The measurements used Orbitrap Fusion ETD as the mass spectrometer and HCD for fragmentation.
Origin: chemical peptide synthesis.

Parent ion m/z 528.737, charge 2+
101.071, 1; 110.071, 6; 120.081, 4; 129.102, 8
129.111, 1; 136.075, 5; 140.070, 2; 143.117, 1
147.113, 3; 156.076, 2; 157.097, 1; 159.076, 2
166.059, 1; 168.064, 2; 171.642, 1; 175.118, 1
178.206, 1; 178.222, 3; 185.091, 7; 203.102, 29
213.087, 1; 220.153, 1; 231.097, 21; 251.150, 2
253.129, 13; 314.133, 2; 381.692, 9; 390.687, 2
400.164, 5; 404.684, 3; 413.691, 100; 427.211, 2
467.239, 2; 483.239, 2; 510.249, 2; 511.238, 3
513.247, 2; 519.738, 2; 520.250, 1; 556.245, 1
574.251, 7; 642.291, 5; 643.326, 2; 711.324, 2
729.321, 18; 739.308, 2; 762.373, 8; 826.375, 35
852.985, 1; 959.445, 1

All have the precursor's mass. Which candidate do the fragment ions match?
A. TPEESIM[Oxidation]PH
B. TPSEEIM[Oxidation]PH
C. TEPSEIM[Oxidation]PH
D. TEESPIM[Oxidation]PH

Choice C (TEPSEIM[Oxidation]PH). b and y ions that find a matching peak: 5 for A, 5 for B, 9 for C and 7 for D.

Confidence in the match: 99%
Annotated peaks: 156.076 y1 +H | 253.129 y2 +P | 400.164 y3 +M[Oxidation] | 513.247 y4 +I | 642.291 y5 +E | 729.321 y6 +S | 826.375 y7 +P | 413.691 y7++ | 231.097 b2 +TE | 762.373 y7-CH4SO | 381.692 y7-CH4SO++ | 404.684 y7-H2O++ | 213.087 b2-H2O | 203.102 a2 | 157.097 int(PS-CO) | 185.091 int(PS) | 314.133 int(EPS) | 427.211 int(PSEI) | 574.251 int(PSEIM[Oxidation]) | 110.071 imm(H)